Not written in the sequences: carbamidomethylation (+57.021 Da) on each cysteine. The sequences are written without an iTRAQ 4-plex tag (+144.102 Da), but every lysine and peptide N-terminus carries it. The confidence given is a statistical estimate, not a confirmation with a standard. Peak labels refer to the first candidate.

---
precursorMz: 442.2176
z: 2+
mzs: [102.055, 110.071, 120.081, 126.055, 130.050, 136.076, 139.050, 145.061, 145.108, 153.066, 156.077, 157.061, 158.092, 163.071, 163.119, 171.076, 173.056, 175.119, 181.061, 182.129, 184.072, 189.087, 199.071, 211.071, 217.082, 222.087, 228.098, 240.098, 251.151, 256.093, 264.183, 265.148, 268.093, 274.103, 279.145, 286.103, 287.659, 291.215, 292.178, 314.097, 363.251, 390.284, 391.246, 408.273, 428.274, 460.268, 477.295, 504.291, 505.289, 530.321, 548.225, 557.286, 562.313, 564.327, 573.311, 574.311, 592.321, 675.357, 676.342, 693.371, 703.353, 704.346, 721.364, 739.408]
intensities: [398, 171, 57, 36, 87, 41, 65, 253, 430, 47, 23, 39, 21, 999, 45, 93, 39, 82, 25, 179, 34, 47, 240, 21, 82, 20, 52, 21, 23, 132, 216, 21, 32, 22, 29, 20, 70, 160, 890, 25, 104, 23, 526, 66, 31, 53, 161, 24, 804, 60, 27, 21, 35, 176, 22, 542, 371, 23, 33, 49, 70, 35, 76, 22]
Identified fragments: 163.071 (y2+) | 292.178 (b1+) | 391.246 (b2+) | 505.289 (b3+) | 592.321 (b4+) | 721.364 (b5+) | 145.061 (y2-H2O+) | 274.103 (y3-H2O+) | 574.311 (b4-H2O+) | 703.353 (b5-H2O+) | 264.183 (a1+) | 363.251 (a2+) | 477.295 (a3+) | 564.327 (a4+) | 693.371 (a5+) | 189.087 (internal SE-CO) | 199.071 (internal SE-H2O) | 217.082 (internal SE) | 102.055 (E immonium) | 120.081 (F immonium) | 145.108 (tag ion)
Call: FVNSESG
Reliability: 90%
Calculated monoisotopic mass: 882.4205 Da
Precursor error: +0.2 ppm
Share of listed intensity explained: 75%
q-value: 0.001
Protein's organism: Mus musculus

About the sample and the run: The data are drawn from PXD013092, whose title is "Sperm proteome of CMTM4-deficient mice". Taxonomy: Mus musculus. Sample conditions: material: sperm; itraq mix: Cmtm4 knockout and wild type. Cleaved with trypsin. The spectra were recorded on Q Exactive.